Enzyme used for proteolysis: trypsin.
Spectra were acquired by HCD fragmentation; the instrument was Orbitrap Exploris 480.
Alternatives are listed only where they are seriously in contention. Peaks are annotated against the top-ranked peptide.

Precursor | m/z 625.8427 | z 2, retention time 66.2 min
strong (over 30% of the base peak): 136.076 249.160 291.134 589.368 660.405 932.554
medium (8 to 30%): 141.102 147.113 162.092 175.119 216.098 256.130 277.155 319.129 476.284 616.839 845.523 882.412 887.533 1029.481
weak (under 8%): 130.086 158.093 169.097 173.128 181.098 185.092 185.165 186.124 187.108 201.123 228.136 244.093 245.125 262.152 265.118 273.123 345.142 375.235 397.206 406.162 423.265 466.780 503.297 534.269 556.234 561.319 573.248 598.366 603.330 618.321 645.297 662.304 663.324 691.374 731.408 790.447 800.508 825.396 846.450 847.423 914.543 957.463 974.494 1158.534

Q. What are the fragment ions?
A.
175.119: y1 +R
375.235: y3 +SL
476.284: y4 +T
691.374: y6 +SQ
790.447: y7 +V
185.092: b2 +SP
158.093: y1-NH3
616.839: precursor-H2O++
136.076: immonium Y

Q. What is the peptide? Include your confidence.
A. SPYLVSQTSLR (fairly high, 90%); else SPEFTVLTSLR picked at isotope +1 (very low, 5%)
Different peptides fit this precursor.

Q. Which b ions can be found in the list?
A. b2.

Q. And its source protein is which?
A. 1-phosphatidylinositol 4-kinase (A0A8R2R4Y4), residues 810 to 820; the same sequence is also encoded elsewhere (other genes: 1).